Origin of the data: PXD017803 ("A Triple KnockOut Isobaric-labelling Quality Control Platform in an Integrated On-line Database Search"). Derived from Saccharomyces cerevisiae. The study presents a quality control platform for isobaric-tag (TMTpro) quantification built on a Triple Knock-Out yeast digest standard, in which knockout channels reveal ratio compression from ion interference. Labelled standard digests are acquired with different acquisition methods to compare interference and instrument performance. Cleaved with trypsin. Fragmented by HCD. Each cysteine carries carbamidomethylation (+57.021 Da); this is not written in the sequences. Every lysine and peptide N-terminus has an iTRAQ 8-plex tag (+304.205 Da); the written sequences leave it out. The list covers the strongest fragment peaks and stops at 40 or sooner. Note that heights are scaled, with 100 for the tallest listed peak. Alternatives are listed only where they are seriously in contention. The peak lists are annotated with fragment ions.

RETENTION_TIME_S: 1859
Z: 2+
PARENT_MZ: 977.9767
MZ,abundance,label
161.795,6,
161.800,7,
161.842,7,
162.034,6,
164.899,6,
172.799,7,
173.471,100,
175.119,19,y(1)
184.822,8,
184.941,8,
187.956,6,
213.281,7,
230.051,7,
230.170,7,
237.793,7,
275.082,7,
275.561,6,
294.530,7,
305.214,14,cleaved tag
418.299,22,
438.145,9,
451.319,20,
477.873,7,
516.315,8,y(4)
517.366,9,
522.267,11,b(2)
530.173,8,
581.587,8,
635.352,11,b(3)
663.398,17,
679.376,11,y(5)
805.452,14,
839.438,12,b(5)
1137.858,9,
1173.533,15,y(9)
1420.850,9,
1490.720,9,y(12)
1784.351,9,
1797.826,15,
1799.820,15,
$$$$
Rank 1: CGIFGYCNYLVER
Probability: 0.99
Mods: only the fixed ones; Chemical formula: C80[13C]7H131N22[15N]O24S2; Theoretical neutral mass: 1953.9384 Da; Share of listed intensity explained: 23%; Measured neutral mass: 1953.939 Da; Stretches of unproven order: Y6-N8, L10-E12